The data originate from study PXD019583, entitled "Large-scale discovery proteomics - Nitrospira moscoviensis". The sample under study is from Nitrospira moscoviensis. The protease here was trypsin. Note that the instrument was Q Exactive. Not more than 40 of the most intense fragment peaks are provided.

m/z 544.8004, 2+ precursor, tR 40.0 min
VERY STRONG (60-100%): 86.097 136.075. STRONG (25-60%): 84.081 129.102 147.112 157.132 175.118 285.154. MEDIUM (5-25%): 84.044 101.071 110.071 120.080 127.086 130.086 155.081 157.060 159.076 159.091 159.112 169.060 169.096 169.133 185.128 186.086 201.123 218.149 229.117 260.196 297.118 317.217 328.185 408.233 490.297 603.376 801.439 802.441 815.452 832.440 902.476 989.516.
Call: VSSPDLTLTR, almost certain
PTMs: none | Molecular formula: C46H81N13O17 | Theoretical neutral mass: 1087.5873 Da | Intensity explained: 27% | Bond coverage: 6 of 9 | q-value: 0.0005
Fragment ions:
m/z 86.097: imm(L/I)
m/z 175.118: y1
m/z 408.233: y7++
m/z 603.376: y5
m/z 815.452: y7
m/z 169.096: b2-H2O
m/z 902.476: y8
m/z 989.516: y9
m/z 159.112: a2
m/z 490.297: y4